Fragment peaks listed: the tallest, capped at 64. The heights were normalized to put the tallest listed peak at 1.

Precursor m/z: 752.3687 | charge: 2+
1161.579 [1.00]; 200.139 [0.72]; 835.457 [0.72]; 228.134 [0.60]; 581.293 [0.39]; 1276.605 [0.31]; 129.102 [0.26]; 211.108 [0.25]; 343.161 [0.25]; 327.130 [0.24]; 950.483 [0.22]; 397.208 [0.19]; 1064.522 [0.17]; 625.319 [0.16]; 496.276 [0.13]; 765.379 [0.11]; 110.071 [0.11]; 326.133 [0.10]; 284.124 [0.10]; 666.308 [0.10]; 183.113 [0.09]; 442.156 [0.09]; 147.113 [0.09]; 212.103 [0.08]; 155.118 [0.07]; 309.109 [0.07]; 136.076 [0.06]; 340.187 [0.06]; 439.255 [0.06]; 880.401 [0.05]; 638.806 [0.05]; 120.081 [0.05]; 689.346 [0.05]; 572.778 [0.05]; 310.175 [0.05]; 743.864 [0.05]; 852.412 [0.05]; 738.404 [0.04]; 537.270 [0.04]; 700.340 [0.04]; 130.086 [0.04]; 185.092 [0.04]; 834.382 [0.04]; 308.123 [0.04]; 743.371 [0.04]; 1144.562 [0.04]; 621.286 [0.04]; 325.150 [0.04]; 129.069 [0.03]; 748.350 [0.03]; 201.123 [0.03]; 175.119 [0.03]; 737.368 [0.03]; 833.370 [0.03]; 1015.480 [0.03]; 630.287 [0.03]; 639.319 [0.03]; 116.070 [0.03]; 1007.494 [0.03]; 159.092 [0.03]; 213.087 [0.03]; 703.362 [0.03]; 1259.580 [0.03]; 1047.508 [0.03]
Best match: NLDPNDPIEVSYK - very strong
Modifications: none
Elemental formula: C66H102N16O24
Precursor mass error: -1.6 ppm
Intensity explained: 84%
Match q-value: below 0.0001
Source protein: Sulfatase (Amuc_0121, B2ULS2)
Position in protein: 183-195
Protein's organism: Akkermansia muciniphila
Measured neutral mass: 1502.723 Da
Residues the ladder does not order: N1-L2
Assignments:
y1-H2O+: 129.102
y1-NH3+: 130.086
imm. Y: 136.076
y1+: 147.113
int DP-CO: 185.092
a2+: 200.139
b2-NH3+: 211.108
int PN: 212.103
int DP: 213.087
b2+: 228.134
y2+: 310.175
b3-H2O+: 325.150
b3-NH3+: 326.133
int DPN: 327.130
int PIE: 340.187
b3+: 343.161
y3+: 397.208
int PIEV: 439.255
int DPND: 442.156
y4+: 496.276
int PNDPI: 537.270
y10-NH3++: 572.778
y10++: 581.293
y5+: 625.319
y11-NH3++: 630.287
y11++: 638.806
int PNDPIE: 666.308
int PIEVSY: 689.346
y6+: 738.404
parent-H2O++: 743.371
y7+: 835.457
y8+: 950.483
y9-NH3+: 1047.508
y9+: 1064.522
y10-NH3+: 1144.562
y10+: 1161.579
y11-NH3+: 1259.580
y11+: 1276.605

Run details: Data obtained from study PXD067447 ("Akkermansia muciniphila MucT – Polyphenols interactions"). Species: Akkermansia muciniphila ATCC BAA-835. Protein cleavage by trypsin. MS instrument: Orbitrap Exploris 480 | fragmentation: HCD.